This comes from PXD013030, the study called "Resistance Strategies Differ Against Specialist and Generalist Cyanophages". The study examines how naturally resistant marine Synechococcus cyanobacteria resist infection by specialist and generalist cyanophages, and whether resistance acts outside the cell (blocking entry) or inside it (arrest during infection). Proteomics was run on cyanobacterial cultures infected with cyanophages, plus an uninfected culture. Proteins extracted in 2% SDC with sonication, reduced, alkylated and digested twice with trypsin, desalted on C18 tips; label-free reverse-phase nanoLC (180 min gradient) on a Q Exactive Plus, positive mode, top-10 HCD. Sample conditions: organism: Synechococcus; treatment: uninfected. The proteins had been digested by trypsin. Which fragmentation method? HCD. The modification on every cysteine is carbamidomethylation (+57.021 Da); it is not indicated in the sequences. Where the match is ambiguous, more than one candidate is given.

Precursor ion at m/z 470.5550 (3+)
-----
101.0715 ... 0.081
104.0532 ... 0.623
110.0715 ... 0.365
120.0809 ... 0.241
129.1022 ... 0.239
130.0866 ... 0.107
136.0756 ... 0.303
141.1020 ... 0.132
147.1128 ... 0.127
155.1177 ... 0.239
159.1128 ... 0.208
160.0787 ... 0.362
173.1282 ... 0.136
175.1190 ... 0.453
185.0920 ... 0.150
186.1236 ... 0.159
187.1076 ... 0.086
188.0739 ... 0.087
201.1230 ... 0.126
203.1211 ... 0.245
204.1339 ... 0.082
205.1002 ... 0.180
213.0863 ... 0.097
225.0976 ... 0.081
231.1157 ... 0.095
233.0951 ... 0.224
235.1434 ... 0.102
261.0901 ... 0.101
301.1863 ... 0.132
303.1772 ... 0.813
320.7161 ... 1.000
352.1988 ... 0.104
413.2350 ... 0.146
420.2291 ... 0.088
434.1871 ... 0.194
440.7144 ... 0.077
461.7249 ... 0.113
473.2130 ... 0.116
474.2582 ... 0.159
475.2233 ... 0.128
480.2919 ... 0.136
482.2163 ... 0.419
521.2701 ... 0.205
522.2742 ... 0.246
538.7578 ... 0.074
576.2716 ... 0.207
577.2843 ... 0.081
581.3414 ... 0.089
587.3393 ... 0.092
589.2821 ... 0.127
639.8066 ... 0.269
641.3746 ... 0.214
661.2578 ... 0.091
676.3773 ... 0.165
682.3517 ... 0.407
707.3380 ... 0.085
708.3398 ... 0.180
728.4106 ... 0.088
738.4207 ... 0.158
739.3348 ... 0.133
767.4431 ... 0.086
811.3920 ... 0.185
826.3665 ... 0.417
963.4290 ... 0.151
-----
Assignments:
- y1 +R, 175.1190
- y2 +Q, 303.1772
- y4 +GD, 475.2233
- y5 +T, 576.2716
- y6 +Y, 739.3348
- y7 +S, 826.3665
- y8 +H, 963.4290
- y8^2, 482.2163
- y9^2 +I, 538.7578
- y10^2 +T, 589.2821
- y11^2 +T, 639.8066
- b2 +MT, 233.0951
- y8-H2O^2, 473.2130
- a2, 205.1002
- TIH internal, 352.1988
- immonium Q, 101.0715
- immonium M, 104.0532
- immonium H, 110.0715
- immonium Y, 136.0756
Peptide matches:
* MTTIHSYTGDQR: almost certain, 99%
Modified residues: none; Formula: C58H92N18O21S; Calculated monoisotopic mass: 1408.6405 Da; Precursor error: +1.9 ppm; Observed mass: 1408.643 Da; Termini: one end was not made by the enzyme